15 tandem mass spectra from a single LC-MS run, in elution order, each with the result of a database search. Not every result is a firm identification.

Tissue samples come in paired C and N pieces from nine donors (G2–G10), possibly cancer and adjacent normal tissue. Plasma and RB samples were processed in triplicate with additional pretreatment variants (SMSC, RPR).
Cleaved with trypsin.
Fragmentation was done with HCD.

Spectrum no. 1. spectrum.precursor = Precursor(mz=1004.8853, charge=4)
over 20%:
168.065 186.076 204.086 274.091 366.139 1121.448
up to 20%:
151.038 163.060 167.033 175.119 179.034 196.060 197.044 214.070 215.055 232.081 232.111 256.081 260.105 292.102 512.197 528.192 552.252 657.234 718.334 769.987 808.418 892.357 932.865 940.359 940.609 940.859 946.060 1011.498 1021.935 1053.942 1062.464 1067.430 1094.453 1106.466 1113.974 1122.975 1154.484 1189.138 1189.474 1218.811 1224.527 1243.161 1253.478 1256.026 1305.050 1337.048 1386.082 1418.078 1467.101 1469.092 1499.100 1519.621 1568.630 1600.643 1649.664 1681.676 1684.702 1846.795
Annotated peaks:
- y1 +R, 175.119
- b2 +C[Carbamidomethyl]V, 260.105
- a2, 232.111
Candidates, best first:
1. C[Carbamidomethyl]VPC[Carbamidomethyl]NC[Carbamidomethyl]NGHSNQC[Carbamidomethyl]QDGSGIC[Carbamidomethyl]VNC[Carbamidomethyl]QHNTAGEHC[Carbamidomethyl]ER (confidence 60%)

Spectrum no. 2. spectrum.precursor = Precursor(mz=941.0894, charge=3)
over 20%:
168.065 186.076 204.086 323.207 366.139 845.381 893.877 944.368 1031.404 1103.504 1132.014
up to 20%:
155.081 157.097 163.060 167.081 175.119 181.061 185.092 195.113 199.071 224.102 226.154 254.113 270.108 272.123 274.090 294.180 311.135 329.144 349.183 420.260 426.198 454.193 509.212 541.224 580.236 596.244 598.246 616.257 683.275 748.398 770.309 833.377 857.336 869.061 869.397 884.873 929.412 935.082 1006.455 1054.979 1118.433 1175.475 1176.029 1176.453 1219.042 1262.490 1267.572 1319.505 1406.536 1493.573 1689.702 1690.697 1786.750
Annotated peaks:
- y1 +R, 175.119
- y3 +SS, 349.183
- y4 +C[Carbamidomethyl], 509.212
- y5 +S, 596.244
- y6 +S, 683.275
- y7 +S, 770.309
- y8 +S, 857.336
- y9 +S, 944.368
- y10 +S, 1031.404
- y11 +S, 1118.433
- y13 +SG, 1262.490
- y14 +G, 1319.505
- y15 +S, 1406.536
- y16 +S, 1493.573
- y18 +PV, 1689.702
- y19 +P, 1786.750
- y19²⁺, 893.877
- y21²⁺ +PK, 1006.455
- y22²⁺ +P, 1054.979
- y23²⁺ +P, 1103.504
- y24²⁺ +G, 1132.014
- y26²⁺ +SS, 1219.042
- y27²⁺ +P, 1267.572
- y27³⁺, 845.381
- y28³⁺ +A, 869.061
- b7, 616.257
- y19-H2O²⁺, 884.873
- b2-H2O, 199.071
- b3-H2O, 270.108
- b5-H2O, 454.193
- b6-H2O, 541.224
- b7-H2O, 598.246
- precursor-H2O³⁺, 935.082
- int. GP, 155.081
- int. PS-CO, 157.097
- int. PS-H2O, 167.081
- int. PS, 185.092
- int. PP, 195.113
- int. PK, 226.154
- int. PSS-H2O, 254.113
- int. PSS, 272.123
- int. PPV, 294.180
- int. PPK, 323.207
- int. PSSG, 329.144
- int. PPPK, 420.260
- int. PSSGP, 426.198
- y28³⁺ 13C, 869.397
- y18 13C, 1690.697
Candidates, best first:
1. ESAPSSGPPPKPPVSSGSGSSSSSSSC[Carbamidomethyl]SSR (confidence 99%)
Mods: carbamidomethylation on C27
Formula: C111H181N35O49S
Precursor error: -0.2 ppm

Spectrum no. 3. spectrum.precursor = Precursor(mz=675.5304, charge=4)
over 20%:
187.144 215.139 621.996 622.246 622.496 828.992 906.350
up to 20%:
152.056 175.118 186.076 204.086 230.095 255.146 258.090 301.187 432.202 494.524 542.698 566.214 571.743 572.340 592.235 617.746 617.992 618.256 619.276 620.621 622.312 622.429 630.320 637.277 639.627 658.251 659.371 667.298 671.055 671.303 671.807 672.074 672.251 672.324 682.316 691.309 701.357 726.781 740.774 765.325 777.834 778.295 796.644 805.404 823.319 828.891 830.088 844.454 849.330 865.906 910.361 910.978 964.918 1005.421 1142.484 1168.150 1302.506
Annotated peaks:
- y1 +R, 175.118
- y3 +C[Carbamidomethyl]P, 432.202
- y6 +C[Carbamidomethyl]GE, 778.295
- y7 +A, 849.330
- y8 +G, 906.350
- y9 +V, 1005.421
- y10 +H, 1142.484
- y10²⁺, 571.743
- y11 +C[Carbamidomethyl], 1302.506
- y13²⁺ +QV, 765.325
- y20³⁺, 796.644
- y21³⁺ +P, 828.992
- y21⁴⁺, 621.996
- b2 +TL, 215.139
- y2-NH3, 255.146
- a2, 187.144
- int. PC[Carbamidomethyl]GNH, 566.214
- y21⁴⁺ 13C, 622.246
- y21⁴⁺ 13C2, 622.496
Candidates, best first:
1. TLPC[Carbamidomethyl]GNHTC[Carbamidomethyl]EQVC[Carbamidomethyl]HVGAC[Carbamidomethyl]GEC[Carbamidomethyl]PR (confidence 99%)
Mods: carbamidomethylation on C4, carbamidomethylation on C9, carbamidomethylation on C13, carbamidomethylation on C18 and carbamidomethylation on C21
Formula: C105H167N37O37S5
Precursor error: -0.1 ppm

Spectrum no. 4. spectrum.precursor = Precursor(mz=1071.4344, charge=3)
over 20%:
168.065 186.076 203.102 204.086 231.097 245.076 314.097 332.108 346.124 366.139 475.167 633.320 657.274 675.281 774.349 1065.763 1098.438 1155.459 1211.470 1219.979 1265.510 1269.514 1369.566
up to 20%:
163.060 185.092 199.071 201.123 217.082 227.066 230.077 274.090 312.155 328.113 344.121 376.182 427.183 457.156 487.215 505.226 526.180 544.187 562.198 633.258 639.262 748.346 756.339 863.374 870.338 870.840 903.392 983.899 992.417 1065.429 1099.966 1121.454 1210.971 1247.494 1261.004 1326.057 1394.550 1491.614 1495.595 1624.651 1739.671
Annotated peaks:
- y3 +NDK, 376.182
- y4 +E, 505.226
- y5 +K, 633.320
- y6 +D, 748.346
- y7 +D, 863.374
- y8 +E, 992.417
- y9 +E, 1121.454
- y11 +GS, 1265.510
- y11²⁺, 633.258
- y12 +E, 1394.550
- y13 +T, 1495.595
- y14 +E, 1624.651
- y15 +D, 1739.671
- y15²⁺, 870.338
- y17²⁺ +NI, 983.899
- y19²⁺ +ND, 1098.438
- y20²⁺ +N, 1155.459
- y21²⁺ +E, 1219.979
- y22²⁺ +V, 1269.514
- y23²⁺ +L, 1326.057
- y24²⁺ +S, 1369.566
- y26²⁺ +DE, 1491.614
- b2 +TE, 231.097
- b3 +D, 346.124
- b4 +E, 475.167
- b5 +S, 562.198
- b6 +L, 675.281
- b7 +V, 774.349
- b8 +E, 903.392
- y4-H2O, 487.215
- y11-H2O, 1247.494
- y21-H2O²⁺, 1210.971
- y21-NH3²⁺, 1211.470
- y22-NH3²⁺, 1261.004
- b3-H2O, 328.113
- b4-H2O, 457.156
- b5-H2O, 544.187
- b6-H2O, 657.274
- b7-H2O, 756.339
- a2, 203.102
- precursor-H2O³⁺, 1065.429
- precursor-NH3³⁺, 1065.763
- int. ES-H2O, 199.071
- int. SL, 201.123
- int. ES, 217.082
- int. ED-H2O, 227.066
- int. ND, 230.077
- int. ED, 245.076
- int. DES-H2O, 314.097
- int. DES, 332.108
- int. NND, 344.121
- y15²⁺ 13C, 870.840
Candidates, best first:
1. TEDESLVENNDNIDETEGSEEDDKENDK (confidence 99%)
Mods: none
Formula: C125H194N34O65
Precursor error: -3.3 ppm

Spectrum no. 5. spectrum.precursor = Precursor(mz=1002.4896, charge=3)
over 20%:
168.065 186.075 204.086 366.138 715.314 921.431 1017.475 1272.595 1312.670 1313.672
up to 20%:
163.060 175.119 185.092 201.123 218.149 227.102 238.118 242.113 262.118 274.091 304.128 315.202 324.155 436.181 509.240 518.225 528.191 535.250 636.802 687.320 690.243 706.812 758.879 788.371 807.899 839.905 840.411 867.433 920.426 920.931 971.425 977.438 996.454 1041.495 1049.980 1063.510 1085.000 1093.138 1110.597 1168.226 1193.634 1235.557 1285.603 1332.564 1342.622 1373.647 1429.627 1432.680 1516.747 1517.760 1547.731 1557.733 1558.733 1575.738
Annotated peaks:
- y1 +R, 175.119
- y8, 920.426
- y9 +P, 1017.475
- y9²⁺, 509.240
- y12 +PSA, 1272.595
- y12²⁺, 636.802
- y13 +T, 1373.647
- y13²⁺, 687.320
- b16, 1432.680
- b3-H2O, 242.113
Candidates, best first:
1. STAALTSQTGSSSGPVTVTPSAPGTTTC[Carbamidomethyl]QPR (confidence 60%)

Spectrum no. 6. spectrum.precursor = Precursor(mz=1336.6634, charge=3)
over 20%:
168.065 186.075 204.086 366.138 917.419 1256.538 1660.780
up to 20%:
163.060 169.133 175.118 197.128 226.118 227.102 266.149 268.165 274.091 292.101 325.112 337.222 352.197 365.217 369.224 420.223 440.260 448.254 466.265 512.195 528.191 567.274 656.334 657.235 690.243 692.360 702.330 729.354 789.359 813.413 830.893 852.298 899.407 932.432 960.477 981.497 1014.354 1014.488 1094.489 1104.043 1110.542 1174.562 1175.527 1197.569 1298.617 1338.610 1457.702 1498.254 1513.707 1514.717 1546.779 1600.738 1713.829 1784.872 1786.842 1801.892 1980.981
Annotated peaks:
- y1 +R, 175.118
- y3 +PP, 369.224
- y4 +A, 440.260
- y6 +SE, 656.334
- y9 +PVE, 981.497
- y10 +E, 1110.542
- y11 +S, 1197.569
- y12 +T, 1298.617
- y14 +SQ, 1513.707
- y15 +S, 1600.738
- y16 +L, 1713.829
- y17 +A, 1784.872
- y19 +PV, 1980.981
- y21²⁺ +PE, 1104.043
- b7, 702.330
- b8 +S, 789.359
- b9 +Q, 917.419
- b18, 1801.892
- y3-NH3, 352.197
- b9-H2O, 899.407
- b11-NH3, 1094.489
- int. PPA, 266.149
- int. PAV, 268.165
- int. PPAV, 365.217
- int. QPPP, 420.223
- int. PPAVT, 466.265
- y14 13C, 1514.717
Candidates, best first:
1. GGPQPQHSQPPPQPPAVTPEPVALSSQTSEPVESEAPPR (confidence 90%)
Mods: none
Formula: C174H271N49O60
Precursor error: +0.6 ppm

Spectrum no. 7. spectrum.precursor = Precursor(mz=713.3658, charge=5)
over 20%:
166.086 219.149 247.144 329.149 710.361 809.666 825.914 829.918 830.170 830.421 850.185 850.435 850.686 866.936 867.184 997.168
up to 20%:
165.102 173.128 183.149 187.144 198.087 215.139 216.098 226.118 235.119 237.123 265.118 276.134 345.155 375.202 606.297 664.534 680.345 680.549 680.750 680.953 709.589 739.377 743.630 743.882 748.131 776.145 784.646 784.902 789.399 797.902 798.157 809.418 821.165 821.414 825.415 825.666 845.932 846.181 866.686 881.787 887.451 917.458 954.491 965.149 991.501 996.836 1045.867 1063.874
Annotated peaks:
- y1 +F, 166.086
- y2 +Y, 329.149
- y13²⁺, 797.902
- y25³⁺, 996.836
- b2 +VF, 247.144
- b3 +Q, 375.202
- a2, 219.149
- int. PHENK, 606.297
- y25³⁺ 13C, 997.168
Candidates, best first:
1. VFQSLPHENKPLTLSNYQTNKAKHDELTYF (confidence 60%)

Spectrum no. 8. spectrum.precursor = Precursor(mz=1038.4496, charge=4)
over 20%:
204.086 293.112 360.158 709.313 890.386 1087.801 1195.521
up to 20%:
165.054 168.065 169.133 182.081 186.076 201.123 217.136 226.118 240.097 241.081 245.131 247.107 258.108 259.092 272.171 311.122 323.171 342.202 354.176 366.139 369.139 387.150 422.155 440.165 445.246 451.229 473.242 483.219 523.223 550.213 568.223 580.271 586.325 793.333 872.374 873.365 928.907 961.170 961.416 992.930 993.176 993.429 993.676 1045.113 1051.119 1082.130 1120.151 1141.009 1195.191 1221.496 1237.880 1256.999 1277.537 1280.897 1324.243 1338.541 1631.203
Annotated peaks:
- y1 +Y, 182.081
- y2 +E, 311.122
- y3 +E, 440.165
- y4 +Q, 568.223
- y6 +PQ, 793.333
- y7 +P, 890.386
- b2 +LM, 245.131
- b3 +D, 360.158
- b4 +I, 473.242
- b5 +L, 586.325
- b17²⁺, 992.930
- b27³⁺, 1045.113
- b28²⁺ +Q, 1631.203
- b28³⁺, 1087.801
- b29³⁺ +P, 1120.151
- b31³⁺ +PQ, 1195.191
- b32³⁺ +Q, 1237.880
- b33³⁺ +E, 1280.897
- y2-H2O, 293.112
- y3-H2O, 422.155
- y4-H2O, 550.213
- y7-H2O, 872.374
- y7-NH3, 873.365
- a2, 217.136
- a4, 445.246
- int. QP, 226.118
- int. EQ-H2O, 240.097
- int. EE-H2O, 241.081
- int. EQ, 258.108
- int. EE, 259.092
- int. QPP, 323.171
- int. DIL, 342.202
- int. QQP, 354.176
- int. EEQ-H2O, 369.139
- int. EEQ, 387.150
- int. QQPP, 451.229
- int. EQQP, 483.219
- int. HEQQ, 523.223
- int. PPQQE, 580.271
- int. PPQQEE, 709.313
- b31³⁺ 13C, 1195.521
Candidates, best first:
1. LMDILYASEEHEGHTEEPEAEEQAHEQQPPQQEEY (confidence 90%)
Mods: none
Formula: C176H256N46O69S
Precursor error: +0.8 ppm

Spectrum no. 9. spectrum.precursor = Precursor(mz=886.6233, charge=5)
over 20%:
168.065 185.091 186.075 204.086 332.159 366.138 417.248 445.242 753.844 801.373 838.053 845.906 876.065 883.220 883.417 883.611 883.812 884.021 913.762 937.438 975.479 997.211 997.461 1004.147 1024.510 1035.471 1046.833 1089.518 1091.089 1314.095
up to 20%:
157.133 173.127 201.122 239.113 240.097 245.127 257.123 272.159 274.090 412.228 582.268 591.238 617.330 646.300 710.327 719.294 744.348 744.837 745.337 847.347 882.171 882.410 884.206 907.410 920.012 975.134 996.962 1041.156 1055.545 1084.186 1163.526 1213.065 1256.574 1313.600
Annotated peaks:
- y3 +HQK, 412.228
- y17²⁺, 1089.518
- y19²⁺ +SC[Carbamidomethyl], 1213.065
- y20²⁺ +S, 1256.574
- y20³⁺, 838.053
- y21²⁺ +N, 1313.600
- y21³⁺, 876.065
- y22³⁺ +L, 913.762
- y23³⁺ +A, 937.438
- y24³⁺ +L, 975.134
- y25³⁺ +S, 1004.147
- y26³⁺ +Q, 1046.833
- b2 +SP, 185.091
- b3 +F, 332.159
- b4 +I, 445.242
- b7 +PSD, 744.348
- b8 +Y, 907.410
- b9 +Q, 1035.471
- b10 +Q, 1163.526
- a4, 417.248
- precursor-NH3⁵⁺, 883.220
- int. SLA, 272.159
- int. PSDYQ, 591.238
- int. PSDYQQ, 719.294
- precursor-NH3⁵⁺ 13C, 883.417
- precursor-NH3⁵⁺ 13C2, 883.611
- precursor-NH3⁵⁺ 13C3, 883.812
- y21²⁺ 13C, 1314.095
Candidates, best first:
1. SPFIPSDYQQQQSLALNSSC[Carbamidomethyl]MVQEHLHLEQQQQHHQK (confidence 90%)
Mods: carbamidomethylation on C20
Formula: C189H290N58O62S2
Precursor error: +0.8 ppm

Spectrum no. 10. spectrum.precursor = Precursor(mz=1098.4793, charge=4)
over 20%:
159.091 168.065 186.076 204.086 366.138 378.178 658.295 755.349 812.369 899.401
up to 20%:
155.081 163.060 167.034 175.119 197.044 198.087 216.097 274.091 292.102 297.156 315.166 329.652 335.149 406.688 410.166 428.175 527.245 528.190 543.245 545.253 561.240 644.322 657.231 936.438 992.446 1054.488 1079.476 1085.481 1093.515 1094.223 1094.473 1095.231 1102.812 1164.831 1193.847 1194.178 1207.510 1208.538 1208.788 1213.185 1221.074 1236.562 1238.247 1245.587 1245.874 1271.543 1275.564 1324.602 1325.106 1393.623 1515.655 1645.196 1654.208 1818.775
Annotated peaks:
- y1 +R, 175.119
- y2 +C[Carbamidomethyl], 335.149
- y4 +PE, 561.240
- y5 +P, 658.295
- y5²⁺, 329.652
- y6 +P, 755.349
- y6²⁺, 378.178
- y7 +G, 812.369
- y7²⁺, 406.688
- y8 +S, 899.401
- y9 +W, 1085.481
- y9²⁺, 543.245
- y11 +GE, 1271.543
- b2 +QS, 216.097
- b3 +V, 315.166
- b23²⁺, 1324.602
- b29³⁺, 1102.812
- b30³⁺ +W, 1164.831
- b31³⁺ +S, 1193.847
- b32²⁺ +G, 1818.775
- b2-H2O, 198.087
- b3-H2O, 297.156
- b19-NH3²⁺, 1054.488
- b29-NH3²⁺, 1645.196
- precursor-NH3⁴⁺, 1094.223
- int. GP, 155.081
- Imm-W, 159.091
- precursor-NH3⁴⁺ 13C, 1094.473
- b31³⁺ 13C, 1194.178
- b23²⁺ 13C, 1325.106
Candidates, best first:
1. QSVTYAC[Carbamidomethyl]NKGFTMIGEHSIYC[Carbamidomethyl]TVNNDEGEWSGPPPEC[Carbamidomethyl]R (confidence 90%)
Mods: carbamidomethylation on C7, carbamidomethylation on C21 and carbamidomethylation on C37
Formula: C186H276N52O64S4
Precursor error: +1.3 ppm

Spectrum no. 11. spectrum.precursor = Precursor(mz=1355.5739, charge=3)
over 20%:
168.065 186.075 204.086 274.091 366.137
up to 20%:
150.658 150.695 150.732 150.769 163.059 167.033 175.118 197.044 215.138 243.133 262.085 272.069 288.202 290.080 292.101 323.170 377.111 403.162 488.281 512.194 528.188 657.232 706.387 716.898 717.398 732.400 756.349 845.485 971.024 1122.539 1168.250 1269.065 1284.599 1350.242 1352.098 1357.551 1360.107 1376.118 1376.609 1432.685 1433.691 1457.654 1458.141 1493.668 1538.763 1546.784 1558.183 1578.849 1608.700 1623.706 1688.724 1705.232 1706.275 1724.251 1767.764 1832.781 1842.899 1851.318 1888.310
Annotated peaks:
- y1 +R, 175.118
- y2 +L, 288.202
- y4 +AE, 488.281
- y6 +PF, 732.400
- y7 +L, 845.485
- y12, 1432.685
- y23²⁺, 1376.118
- y24²⁺ +Y, 1457.654
- b2 +LE, 243.133
- b3 +C[Carbamidomethyl], 403.162
- a2, 215.138
- y23²⁺ 13C, 1376.609
- y12 13C, 1433.691
Candidates, best first:
1. LEC[Carbamidomethyl]ESAC[Carbamidomethyl]TEAYSQSDEQYAC[Carbamidomethyl]HLGC[Carbamidomethyl]QNQLPFAELR (confidence 90%)
Mods: carbamidomethylation on C3, carbamidomethylation on C7, carbamidomethylation on C20 and carbamidomethylation on C24
Formula: C168H254N48O62S4
Precursor error: -2.0 ppm

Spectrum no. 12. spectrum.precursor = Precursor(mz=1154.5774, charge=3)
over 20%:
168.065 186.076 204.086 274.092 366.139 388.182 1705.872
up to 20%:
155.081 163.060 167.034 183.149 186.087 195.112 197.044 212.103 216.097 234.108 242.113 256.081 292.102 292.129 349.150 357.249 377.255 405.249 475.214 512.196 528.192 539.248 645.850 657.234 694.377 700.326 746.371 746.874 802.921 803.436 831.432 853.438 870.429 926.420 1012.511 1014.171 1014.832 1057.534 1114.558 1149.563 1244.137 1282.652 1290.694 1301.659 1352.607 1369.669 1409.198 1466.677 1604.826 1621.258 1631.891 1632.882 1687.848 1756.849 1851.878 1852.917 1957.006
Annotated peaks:
- y2 +SQ, 234.108
- y4 +PG, 388.182
- y5 +S, 475.214
- y8 +GPA, 700.326
- y10 +PE, 926.420
- y15, 1352.607
- y19, 1756.849
- b7, 694.377
- b16, 1604.826
- b17 +T, 1705.872
- y2-H2O, 216.097
- int. SPG, 242.113
- int. PPPI, 405.249
- int. PEGPAS, 539.248
Candidates, best first:
1. SPEPLGLPQSQSAQALTPPPIPNGSAPEGPASPGSQ (confidence 90%)
Mods: none
Formula: C150H237N41O53
Precursor error: -0.2 ppm

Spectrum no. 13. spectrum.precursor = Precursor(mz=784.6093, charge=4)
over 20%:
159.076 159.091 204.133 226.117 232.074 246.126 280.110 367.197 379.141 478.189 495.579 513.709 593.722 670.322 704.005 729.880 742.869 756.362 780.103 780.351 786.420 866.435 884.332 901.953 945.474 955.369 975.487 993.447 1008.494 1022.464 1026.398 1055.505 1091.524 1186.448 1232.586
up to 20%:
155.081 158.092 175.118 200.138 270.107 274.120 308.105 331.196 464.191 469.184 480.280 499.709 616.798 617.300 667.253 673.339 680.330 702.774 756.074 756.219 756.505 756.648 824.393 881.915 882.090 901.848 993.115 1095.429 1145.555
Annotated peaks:
- y2 +GK, 204.133
- y3 +Y, 367.197
- y4 +I, 480.280
- y9, 1008.494
- y10 +H, 1145.555
- y11 +S, 1232.586
- y11²⁺, 616.798
- y12²⁺ +L, 673.339
- y13²⁺ +L, 729.880
- y14²⁺ +I, 786.420
- y15²⁺ +C[Carbamidomethyl], 866.435
- y16²⁺ +A, 901.953
- y17²⁺ +F, 975.487
- y18²⁺ +C[Carbamidomethyl], 1055.505
- y18³⁺, 704.005
- y26³⁺, 993.115
- b2 +AS, 159.076
- b8, 884.332
- b9 +A, 955.369
- b9²⁺, 478.189
- b10 +A, 1026.398
- b10²⁺, 513.709
- b11 +C[Carbamidomethyl], 1186.448
- b11²⁺, 593.722
- b12²⁺ +F, 667.253
- b13²⁺ +A, 702.774
- b3-H2O, 270.107
- b9-H2O²⁺, 469.184
- precursor-H2O⁴⁺, 780.103
- precursor-NH3⁴⁺, 780.351
- int. AC[Carbamidomethyl], 232.074
- int. C[Carbamidomethyl]I-CO, 246.126
- int. C[Carbamidomethyl]I, 274.120
- int. C[Carbamidomethyl]F-CO, 280.110
- int. C[Carbamidomethyl]F, 308.105
- int. AC[Carbamidomethyl]F, 379.141
- y11²⁺ 13C, 617.300
- y26³⁺ 13C, 993.447
Candidates, best first:
1. ASEEDHTNAAC[Carbamidomethyl]FAC[Carbamidomethyl]ILLSHGEENVIYGK (confidence 99%)
Mods: carbamidomethylation on C11 and carbamidomethylation on C14
Formula: C133H203N37O47S2
Precursor error: +0.2 ppm

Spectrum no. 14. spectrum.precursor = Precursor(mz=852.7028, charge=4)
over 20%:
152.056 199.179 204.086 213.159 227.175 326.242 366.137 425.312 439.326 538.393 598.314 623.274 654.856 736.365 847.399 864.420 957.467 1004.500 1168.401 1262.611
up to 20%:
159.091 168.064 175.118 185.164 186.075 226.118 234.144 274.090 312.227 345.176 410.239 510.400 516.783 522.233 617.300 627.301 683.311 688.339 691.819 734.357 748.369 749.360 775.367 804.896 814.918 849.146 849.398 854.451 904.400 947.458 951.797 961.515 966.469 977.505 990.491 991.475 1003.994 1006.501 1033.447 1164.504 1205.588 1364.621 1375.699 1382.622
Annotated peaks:
- y2 +SK, 234.144
- y4 +C[Carbamidomethyl]Q, 522.233
- y5 +T, 623.274
- y6 +L, 736.365
- y7 +Q, 864.420
- y8 +I, 977.505
- y10 +NN, 1205.588
- y11 +G, 1262.611
- y12 +I, 1375.699
- y26³⁺, 957.467
- y27³⁺ +V, 990.491
- b2 +LL, 227.175
- b3 +V, 326.242
- b4 +L, 439.326
- b5 +V, 538.393
- y3-NH3, 345.176
- y7-NH3, 847.399
- a2, 199.179
- a5, 510.400
- int. LV-CO, 185.164
- int. LV, 213.159
- int. VLV, 312.227
- int. PPSK, 410.239
- int. LVLV, 425.312
Candidates, best first:
1. LLVLVPPSKPEC[Carbamidomethyl]GIEGETIIGNNIQLTC[Carbamidomethyl]QSK (confidence 90%)
Mods: carbamidomethylation on C12 and carbamidomethylation on C28
Formula: C148H251N39O48S2
Precursor error: -0.6 ppm

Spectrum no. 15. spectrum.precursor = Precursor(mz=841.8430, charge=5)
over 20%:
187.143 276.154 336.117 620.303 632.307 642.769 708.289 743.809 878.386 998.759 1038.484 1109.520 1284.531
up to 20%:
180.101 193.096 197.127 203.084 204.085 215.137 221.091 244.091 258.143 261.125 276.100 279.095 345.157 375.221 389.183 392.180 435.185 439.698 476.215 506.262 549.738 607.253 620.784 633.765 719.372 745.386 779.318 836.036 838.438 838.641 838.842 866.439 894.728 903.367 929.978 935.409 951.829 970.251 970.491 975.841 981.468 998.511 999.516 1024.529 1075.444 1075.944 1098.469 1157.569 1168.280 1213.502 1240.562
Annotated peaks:
- y5, 632.307
- y6 +L, 745.386
- y17²⁺, 929.978
- y26³⁺, 951.829
- b2 +LT, 215.137
- b2-H2O, 197.127
- a2, 187.143
- precursor-NH3⁵⁺, 838.438
- precursor-NH3⁵⁺ 13C, 838.641
- precursor-NH3⁵⁺ 13C2, 838.842
Candidates, best first:
1. LTLYDIAHTPGVAADLSHIETKAAVKGYLGPEQLPDC[Carbamidomethyl]LK (confidence 60%)
Probable co-eluting peptide: IM[Oxidation]QSSSEVGYDAMAGDFVNMVEK, 3+, precursor 842.04. Ions: b2 261.125, y2 276.154, y3 375.221, b3 389.183, b4 476.215, y4 506.262, y5 620.303, y6 719.372, b7 779.318, y7 866.439, b8 878.386, b9 935.409, y8 981.468, y9 1038.484, b10 1098.469, y10 1109.520, b11 1213.502, y11 1240.562, b12 1284.531